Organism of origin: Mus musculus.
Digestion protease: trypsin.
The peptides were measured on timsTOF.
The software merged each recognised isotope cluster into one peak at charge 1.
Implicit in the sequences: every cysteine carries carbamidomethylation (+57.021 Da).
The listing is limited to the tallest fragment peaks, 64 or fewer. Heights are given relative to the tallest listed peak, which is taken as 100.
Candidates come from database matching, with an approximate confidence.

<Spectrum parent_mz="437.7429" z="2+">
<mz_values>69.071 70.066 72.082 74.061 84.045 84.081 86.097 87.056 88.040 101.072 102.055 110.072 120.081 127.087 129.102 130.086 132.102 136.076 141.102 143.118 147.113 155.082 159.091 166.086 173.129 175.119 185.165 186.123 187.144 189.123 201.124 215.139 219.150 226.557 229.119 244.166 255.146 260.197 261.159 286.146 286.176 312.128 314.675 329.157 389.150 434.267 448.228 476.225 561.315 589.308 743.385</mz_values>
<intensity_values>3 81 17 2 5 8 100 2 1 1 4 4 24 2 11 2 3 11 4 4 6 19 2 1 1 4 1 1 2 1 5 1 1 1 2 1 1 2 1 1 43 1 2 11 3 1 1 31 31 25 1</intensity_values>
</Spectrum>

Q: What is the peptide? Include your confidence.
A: RGDFIPGL
Confidence: good, 95%

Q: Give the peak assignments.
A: immonium L/I (86.097), immonium P (70.066), y3+ (286.176), b4+ (476.225), a5+ (561.315), b5+ (589.308), immonium F (120.081), int. PG (155.082), b3+ (329.157), y1+ (132.102), int. PG-CO (127.087), y2+ (189.123), b7+ (743.385), a4+ (448.228), immonium D (88.040), int. FI (261.159), b3-NH3+ (312.128)

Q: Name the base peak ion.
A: m/z 86.097 is identified as immonium L/I, representing the immonium ion of leucine or isoleucine.